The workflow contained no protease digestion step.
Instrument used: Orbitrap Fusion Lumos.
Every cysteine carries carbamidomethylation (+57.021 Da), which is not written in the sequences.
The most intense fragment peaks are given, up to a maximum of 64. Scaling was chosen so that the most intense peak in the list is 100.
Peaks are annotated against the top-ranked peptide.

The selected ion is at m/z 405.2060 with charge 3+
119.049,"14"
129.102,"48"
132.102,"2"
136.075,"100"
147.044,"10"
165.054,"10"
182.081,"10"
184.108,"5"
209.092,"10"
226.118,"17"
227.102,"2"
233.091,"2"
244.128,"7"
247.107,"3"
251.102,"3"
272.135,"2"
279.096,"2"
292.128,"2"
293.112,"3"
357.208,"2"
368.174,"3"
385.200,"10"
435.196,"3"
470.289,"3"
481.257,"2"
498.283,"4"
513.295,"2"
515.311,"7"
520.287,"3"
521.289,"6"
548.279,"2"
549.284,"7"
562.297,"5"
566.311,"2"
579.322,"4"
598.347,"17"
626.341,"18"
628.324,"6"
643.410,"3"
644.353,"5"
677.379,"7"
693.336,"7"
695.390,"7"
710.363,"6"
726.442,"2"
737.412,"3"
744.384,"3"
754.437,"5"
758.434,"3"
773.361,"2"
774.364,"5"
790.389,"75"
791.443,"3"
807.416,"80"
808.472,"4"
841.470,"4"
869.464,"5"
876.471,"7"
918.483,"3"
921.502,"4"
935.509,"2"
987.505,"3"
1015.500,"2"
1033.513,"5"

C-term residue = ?
That is tyrosine (Y).

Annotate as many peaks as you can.
182.081: y1+ | 579.322: y4+ | 710.363: y5+ | 807.416: y6+ | 935.509: y7+ | 279.096: b2+ | 292.128: y2-H2O+ | 293.112: y2-NH3+ | 562.297: y4-NH3+ | 693.336: y5-NH3+ | 790.389: y6-NH3+ | 918.483: y7-NH3+ | 1033.513: y8-NH3+ | 774.364: b6-NH3+ | 1015.500: b8-NH3+ | 251.102: a2+ | 244.128: int. DK | 385.200: int. PMR | 498.283: int. PMRI | 513.295: int. KPMR | 626.341: int. PMRIQ | 136.075: imm. Y

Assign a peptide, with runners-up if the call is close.
YDKPMRIQY, 0.99

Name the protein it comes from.
U1 small nuclear ribonucleoprotein A (SNRPA, P09012, Homo sapiens), residues 78 to 86.

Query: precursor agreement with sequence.
Error in ppm: 0.0 (calculated m/z 405.2060).

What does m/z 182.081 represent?
The identity of the m/z 182.081 peak is y1+: the last residue (Y), charge 1+.